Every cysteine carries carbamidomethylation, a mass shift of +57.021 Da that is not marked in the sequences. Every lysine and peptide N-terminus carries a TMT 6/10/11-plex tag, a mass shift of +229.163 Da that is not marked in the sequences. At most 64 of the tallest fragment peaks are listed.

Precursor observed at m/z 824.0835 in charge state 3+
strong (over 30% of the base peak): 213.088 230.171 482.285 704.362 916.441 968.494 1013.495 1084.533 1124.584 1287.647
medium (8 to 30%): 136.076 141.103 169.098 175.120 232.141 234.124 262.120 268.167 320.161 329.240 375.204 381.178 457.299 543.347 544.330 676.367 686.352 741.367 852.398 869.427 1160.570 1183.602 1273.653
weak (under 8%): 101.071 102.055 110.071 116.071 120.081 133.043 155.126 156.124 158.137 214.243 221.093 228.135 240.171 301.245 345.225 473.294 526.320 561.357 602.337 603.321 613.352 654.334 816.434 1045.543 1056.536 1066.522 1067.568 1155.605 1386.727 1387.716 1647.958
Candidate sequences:
1) VQSCPDPAVYGVVQSGDHIGR (99%)
Precursor mass error: +0.5 ppm
Explained intensity: 84%
Bond coverage: 18 of 20
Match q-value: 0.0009
Protein match: (E3-independent) E2 ubiquitin-conjugating enzyme (UBE2O, Q9C0C9)
Residues: 595-615
Taxon: Homo sapiens
Order taken from the database: P5-D6, G16-D17
Assigned peaks: 175.120 -> y1 +R | 232.141 -> y2 +G | 345.225 -> y3 +I | 482.285 -> y4 +H | 654.334 -> y6 +GD | 741.367 -> y7 +S | 869.427 -> y8 +Q | 968.494 -> y9 +V | 1067.568 -> y10 +V | 1124.584 -> y11 +G | 1287.647 -> y12 +Y | 1386.727 -> y13 +V | 329.240 -> b1 +V | 457.299 -> b2 +Q | 544.330 -> b3 +S | 704.362 -> b4 +C | 916.441 -> b6 +PD | 1013.495 -> b7 +P | 1084.533 -> b8 +A | 1183.602 -> b9 +V | 852.398 -> y8-NH3 | 526.320 -> b3-H2O | 686.352 -> b4-H2O | 1066.522 -> b8-H2O | 301.245 -> a1 | 676.367 -> a4 | 1056.536 -> a8 | 1155.605 -> a9 | 141.103 -> internal PA-CO | 169.098 -> internal PA | 213.088 -> internal PD | 221.093 -> internal YG | 228.135 -> internal VQ | 268.167 -> internal PAV | 320.161 -> internal VYG | 381.178 -> internal PDPA | 101.071 -> immonium Q | 110.071 -> immonium H | 133.043 -> immonium C(cam) | 136.076 -> immonium Y | 230.171 -> tag ion

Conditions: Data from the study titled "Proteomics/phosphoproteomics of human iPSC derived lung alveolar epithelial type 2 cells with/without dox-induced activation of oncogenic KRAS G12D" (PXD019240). The specimen is from Homo sapiens. Conditions of this sample: strain: iPSC line with NKX2-1 GFP and SFTPC tdTomato reporters; material: iPSC-derived alveolar epithelial type 2 cells; genotype: doxycycline-inducible KRAS G12D in AAVS1; extract: whole proteome; tmt mix: doxycycline vs vehicle. Protease used: trypsin. Mass spectrometer used: Q Exactive HF-X. Fragment m/z values are singly charged equivalents where a charge could be assigned, and as recorded otherwise.